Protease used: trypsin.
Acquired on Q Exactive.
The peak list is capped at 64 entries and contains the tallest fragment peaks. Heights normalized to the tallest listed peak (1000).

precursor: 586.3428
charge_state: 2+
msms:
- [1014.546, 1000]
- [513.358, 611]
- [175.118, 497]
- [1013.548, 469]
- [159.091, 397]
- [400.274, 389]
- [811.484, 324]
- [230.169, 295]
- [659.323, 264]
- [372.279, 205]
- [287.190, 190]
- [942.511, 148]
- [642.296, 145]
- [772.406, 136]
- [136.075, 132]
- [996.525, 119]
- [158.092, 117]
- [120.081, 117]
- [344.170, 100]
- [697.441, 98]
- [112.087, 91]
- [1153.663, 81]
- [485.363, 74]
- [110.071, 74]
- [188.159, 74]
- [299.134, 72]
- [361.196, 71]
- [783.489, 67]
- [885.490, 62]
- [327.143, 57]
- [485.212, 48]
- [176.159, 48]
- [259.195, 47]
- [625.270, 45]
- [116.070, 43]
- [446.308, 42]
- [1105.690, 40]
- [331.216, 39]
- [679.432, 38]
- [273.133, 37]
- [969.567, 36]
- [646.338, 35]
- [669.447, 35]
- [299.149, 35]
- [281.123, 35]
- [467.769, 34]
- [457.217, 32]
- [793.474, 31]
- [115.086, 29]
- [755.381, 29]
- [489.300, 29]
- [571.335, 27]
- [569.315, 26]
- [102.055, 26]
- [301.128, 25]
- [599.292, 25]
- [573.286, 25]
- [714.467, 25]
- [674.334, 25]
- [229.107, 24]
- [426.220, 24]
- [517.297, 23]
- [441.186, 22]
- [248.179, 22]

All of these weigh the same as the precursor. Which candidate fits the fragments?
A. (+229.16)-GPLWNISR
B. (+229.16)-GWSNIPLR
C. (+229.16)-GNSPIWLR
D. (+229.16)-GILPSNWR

D = (+229.16)-GILPSNWR. How many b and y ions match? 3 for A, 4 for B, 3 for C and 10 for D.

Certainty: secure, 99%
Peak assignments:
  112.087 imm R-NH3
  158.092 y1-NH3
  159.091 imm W
  175.118 y1
  230.169 tag ion
  259.195 a1
  273.133 int NW-CO
  281.123 int PSN-H2O
  287.190 b1
  299.134 int PSN
  301.128 int NW
  344.170 y2-NH3
  361.196 y2
  372.279 a2
  400.274 b2
  485.212 int PSNW
  485.363 a3
  513.358 b3
  642.296 y5-NH3
  659.323 y5
  669.447 a5
  679.432 b5-H2O
  697.441 b5
  755.381 y6-NH3
  772.406 y6
  783.489 a6
  793.474 b6-H2O
  811.484 b6
  885.490 y7